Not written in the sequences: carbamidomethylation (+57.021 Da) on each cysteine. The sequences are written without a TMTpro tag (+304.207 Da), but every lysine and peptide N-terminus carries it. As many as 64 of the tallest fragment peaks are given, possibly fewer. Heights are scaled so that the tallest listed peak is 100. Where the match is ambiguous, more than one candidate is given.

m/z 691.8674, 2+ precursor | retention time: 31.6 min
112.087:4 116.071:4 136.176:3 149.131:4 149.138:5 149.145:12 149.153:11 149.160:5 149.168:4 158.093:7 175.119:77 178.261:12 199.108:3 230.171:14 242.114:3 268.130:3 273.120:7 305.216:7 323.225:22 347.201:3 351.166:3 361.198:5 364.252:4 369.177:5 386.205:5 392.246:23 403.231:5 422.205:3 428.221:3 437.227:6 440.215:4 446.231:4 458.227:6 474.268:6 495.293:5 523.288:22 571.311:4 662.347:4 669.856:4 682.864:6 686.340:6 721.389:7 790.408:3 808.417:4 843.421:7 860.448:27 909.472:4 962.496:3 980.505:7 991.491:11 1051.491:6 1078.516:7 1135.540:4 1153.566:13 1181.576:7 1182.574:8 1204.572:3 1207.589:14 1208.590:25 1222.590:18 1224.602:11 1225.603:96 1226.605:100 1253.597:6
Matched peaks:
- 175.119: y1
- 403.231: y3
- 474.268: y4
- 662.347: y6
- 860.448: y8
- 991.491: y9
- 392.246: b1
- 523.288: b2
- 721.389: b4
- 808.417: b5
- 909.472: b6
- 980.505: b7
- 158.093: y1-NH3
- 273.120: y2-NH3
- 386.205: y3-NH3
- 843.421: y8-NH3
- 790.408: b5-H2O
- 962.496: b7-H2O
- 364.252: a1
- 495.293: a2
- 682.864: parent-H2O++
- 458.227: internal PTSTA
- 571.311: internal PTSTAL
- 112.087: imm(R-NH3)
- 305.216: intact tag
Rank 1: SMPTSTALDR [99%]
Formula: C51[13C]7H100N14[15N]2O20S; Theoretical neutral mass: 1381.7196 Da; Intensity explained: 36%; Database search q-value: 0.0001; Source protein: Phosphoglucomutase-like protein 5 (Pgm5, Q8BZF8); Position in protein: 339-348; Taxon: Mus musculus; Precursor neutral mass: 1381.720 Da; Residues whose order the peaks leave open: P3-T4, L8-D9

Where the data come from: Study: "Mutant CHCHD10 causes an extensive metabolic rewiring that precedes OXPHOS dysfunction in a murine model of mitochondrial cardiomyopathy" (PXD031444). In terms of species, the sample is from Mus musculus. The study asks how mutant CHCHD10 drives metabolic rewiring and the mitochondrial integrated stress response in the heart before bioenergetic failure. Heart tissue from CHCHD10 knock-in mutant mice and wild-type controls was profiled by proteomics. Recorded for this sample: material: heart. Proteolysis was carried out with trypsin. Instrument: Orbitrap Fusion Lumos, HCD.